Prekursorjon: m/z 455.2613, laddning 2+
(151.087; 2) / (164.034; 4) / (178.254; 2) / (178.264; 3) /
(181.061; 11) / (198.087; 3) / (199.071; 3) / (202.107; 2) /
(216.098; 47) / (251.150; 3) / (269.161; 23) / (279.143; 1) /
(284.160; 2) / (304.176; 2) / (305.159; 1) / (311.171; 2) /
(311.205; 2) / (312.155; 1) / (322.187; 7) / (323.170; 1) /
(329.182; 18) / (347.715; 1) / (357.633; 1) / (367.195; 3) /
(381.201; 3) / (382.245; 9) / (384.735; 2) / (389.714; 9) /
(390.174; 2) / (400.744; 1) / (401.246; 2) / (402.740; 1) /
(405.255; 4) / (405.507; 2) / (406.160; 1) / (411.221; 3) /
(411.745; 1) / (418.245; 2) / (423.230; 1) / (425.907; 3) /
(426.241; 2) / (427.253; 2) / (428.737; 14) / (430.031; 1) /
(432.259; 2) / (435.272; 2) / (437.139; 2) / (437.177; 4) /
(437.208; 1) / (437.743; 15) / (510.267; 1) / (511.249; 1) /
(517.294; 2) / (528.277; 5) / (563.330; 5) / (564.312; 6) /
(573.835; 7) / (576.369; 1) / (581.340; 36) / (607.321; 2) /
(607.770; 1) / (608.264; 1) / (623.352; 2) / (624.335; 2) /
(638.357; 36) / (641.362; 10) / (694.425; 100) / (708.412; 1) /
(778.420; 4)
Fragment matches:
y_2	269.161
y_3	382.245
y_5	581.340
y_6	694.425
y_6^2	347.715
y_7^2	411.745
b_2	216.098
b_3	329.182
b_5	528.277
b_6	641.362
b_7	778.420
b_7^2	389.714
y_2-H2O	251.150
y_4-H2O	435.272
y_5-NH3	564.312
b_2-H2O	198.087
b_2-NH3	199.071
b_3-H2O	311.171
b_3-NH3	312.155
b_5-H2O	510.267
b_5-NH3	511.249
b_6-H2O	623.352
b_6-NH3	624.335
b_7-NH3^2	381.201
internal ALH	322.187
First choice: SQLQALHI
Assignment confidence: confident
PTMs: none | Error: +0.1 ppm | Explained intensity: 65% | Bond coverage: 6 of 7 | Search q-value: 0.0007 | Order taken from the database: Q4-A5

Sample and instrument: Source species: Homo sapiens. The peptides went into the measurement without being digested by a protease. Mass spectrometer: Orbitrap Fusion Lumos. Fragmentation method: CID.